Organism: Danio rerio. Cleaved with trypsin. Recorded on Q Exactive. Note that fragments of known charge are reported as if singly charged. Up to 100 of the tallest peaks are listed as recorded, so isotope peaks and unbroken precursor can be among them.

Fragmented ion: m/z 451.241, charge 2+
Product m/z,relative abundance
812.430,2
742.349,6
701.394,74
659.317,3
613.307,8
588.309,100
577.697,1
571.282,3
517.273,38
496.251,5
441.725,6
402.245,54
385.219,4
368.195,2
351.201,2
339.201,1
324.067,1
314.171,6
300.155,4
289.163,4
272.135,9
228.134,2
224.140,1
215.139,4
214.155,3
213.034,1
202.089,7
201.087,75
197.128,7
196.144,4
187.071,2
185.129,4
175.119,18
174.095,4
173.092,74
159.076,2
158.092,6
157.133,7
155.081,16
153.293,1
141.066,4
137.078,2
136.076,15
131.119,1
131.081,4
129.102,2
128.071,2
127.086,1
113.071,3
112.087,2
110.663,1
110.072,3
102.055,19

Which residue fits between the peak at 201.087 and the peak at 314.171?
Observed difference: 113.084. Matching residue: leucine or isoleucine (L/I). Residue mass: 113.084.

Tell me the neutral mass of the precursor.
From (m/z − 1.00728) × 2 we get 900.467 Da.

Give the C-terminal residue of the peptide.
Arginine, R.

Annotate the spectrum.
175.119 = y(1), 289.163 = y(2), 402.245 = y(3), 517.273 = y(4), 588.309 = y(5), 701.394 = y(6), 351.201 = y(6)++, 201.087 = b(2), 314.171 = b(3), 158.092 = y(1)-NH3, 272.135 = y(2)-NH3, 385.219 = y(3)-NH3, 571.282 = y(5)-NH3, 812.430 = y(7)-H2O, 173.092 = a(2), 157.133 = IA-CO internal, 159.076 = AD-CO internal, 185.129 = IA internal, 187.071 = AD internal, 228.134 = LN internal, 300.155 = IAD internal, 102.055 = imm(E), 112.087 = imm(R-NH3), 174.095 = a(2) iso1, 202.089 = b(2) iso1

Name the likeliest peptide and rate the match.
AEIADLNR (0.99)

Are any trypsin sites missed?
Missed cleavages: none.

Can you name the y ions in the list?
y1, y2, y3, y4, y5 and y6.